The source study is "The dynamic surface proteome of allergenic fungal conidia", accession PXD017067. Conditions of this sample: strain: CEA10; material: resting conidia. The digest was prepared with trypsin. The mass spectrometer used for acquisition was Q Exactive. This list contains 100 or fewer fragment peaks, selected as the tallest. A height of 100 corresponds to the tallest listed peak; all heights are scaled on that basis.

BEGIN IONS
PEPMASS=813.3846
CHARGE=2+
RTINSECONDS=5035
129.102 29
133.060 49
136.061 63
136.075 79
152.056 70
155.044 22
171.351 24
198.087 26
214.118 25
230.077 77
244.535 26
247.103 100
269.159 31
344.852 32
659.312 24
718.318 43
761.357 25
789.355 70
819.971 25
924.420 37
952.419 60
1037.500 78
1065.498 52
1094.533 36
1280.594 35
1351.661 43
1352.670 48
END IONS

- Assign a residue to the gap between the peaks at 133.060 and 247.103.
  The peaks are 114.043 apart, matching asparagine (N) with residue mass 114.043.

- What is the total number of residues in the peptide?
  The peptide has 15 residues.

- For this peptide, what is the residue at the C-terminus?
  N, that is, asparagine.

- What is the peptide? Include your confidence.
  1. MRETAEAYLGGTVNN, probability 0.99

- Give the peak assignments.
  133.060 is y1; 136.075 is Imm-Y; 214.118 is internal VN; 230.077 is y2-NH3; 247.103 is y2; 718.318 is b6; 761.357 is a7; 789.355 is b7; 924.420 is a8; 952.419 is b8; 1037.500 is a9; 1065.498 is b9; 1280.594 is b12

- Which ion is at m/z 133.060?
  m/z 133.060 is y1: the last residue (N), charge 1+.

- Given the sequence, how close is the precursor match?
  We calculate m/z 813.3830, so the error is +1.9 ppm.